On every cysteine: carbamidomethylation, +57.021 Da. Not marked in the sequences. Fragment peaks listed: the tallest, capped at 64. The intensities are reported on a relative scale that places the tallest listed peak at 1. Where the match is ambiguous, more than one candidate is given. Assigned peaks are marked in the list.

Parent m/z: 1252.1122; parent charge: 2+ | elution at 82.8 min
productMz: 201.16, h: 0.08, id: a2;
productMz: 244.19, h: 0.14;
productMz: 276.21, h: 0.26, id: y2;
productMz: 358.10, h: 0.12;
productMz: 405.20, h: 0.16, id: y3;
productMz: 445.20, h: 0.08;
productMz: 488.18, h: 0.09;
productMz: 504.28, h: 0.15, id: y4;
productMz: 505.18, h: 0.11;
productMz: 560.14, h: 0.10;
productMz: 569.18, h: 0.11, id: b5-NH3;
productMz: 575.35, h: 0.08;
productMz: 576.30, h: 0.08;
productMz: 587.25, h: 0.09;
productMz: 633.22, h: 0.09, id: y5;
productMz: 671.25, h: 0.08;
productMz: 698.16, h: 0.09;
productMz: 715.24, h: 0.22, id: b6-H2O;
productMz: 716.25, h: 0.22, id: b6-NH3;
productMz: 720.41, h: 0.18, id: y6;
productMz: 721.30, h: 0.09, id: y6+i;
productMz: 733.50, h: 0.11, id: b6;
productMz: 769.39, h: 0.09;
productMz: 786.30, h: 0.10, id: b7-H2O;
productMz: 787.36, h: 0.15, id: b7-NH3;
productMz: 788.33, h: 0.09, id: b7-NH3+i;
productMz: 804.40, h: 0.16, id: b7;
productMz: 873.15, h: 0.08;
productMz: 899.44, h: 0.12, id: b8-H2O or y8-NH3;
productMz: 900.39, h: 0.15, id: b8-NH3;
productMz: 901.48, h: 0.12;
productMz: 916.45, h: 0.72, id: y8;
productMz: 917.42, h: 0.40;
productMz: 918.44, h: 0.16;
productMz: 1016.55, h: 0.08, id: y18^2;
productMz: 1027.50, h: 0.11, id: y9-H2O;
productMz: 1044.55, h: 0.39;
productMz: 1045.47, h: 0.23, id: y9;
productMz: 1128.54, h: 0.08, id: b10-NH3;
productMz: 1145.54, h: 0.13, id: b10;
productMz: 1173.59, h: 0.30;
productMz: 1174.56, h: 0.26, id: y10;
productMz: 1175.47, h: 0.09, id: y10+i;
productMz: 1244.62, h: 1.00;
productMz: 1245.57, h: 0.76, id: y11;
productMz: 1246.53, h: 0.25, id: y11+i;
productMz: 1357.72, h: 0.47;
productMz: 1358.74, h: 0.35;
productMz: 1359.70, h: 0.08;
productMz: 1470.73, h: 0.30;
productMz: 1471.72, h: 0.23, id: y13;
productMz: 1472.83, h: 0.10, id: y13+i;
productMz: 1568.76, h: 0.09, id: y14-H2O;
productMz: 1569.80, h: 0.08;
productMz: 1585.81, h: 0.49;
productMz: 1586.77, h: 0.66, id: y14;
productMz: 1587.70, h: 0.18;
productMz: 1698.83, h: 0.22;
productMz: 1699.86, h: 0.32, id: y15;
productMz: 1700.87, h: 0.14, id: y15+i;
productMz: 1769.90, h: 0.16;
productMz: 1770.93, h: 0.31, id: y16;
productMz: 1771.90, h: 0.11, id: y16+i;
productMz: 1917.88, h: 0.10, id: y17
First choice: EVNENFAIDLIAEQ[+0.9840]PVSEVETR
P(correct): 55%
Competing matches: EVNEN[+0.9840]FAIDLIAEQPVSEVETR 10%; EVN[+0.9840]ENFAIDLIAEQPVSEVETR 10%; EVNENFAIDLIAEQPVSEVETR picked at isotope +1 5%

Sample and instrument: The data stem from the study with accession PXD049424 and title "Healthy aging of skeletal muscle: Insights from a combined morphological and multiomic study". Sample organism: Homo sapiens. Recorded for this sample: material: skeletal muscle biopsy; clinical group: healthy (no neuromuscular disorder); extract: whole tissue protein lysate, tryptic digest. Proteins were digested with trypsin. Fragmentation: HCD; instrument: Orbitrap Fusion Lumos. Fragment m/z values are accurate only to about 0.5.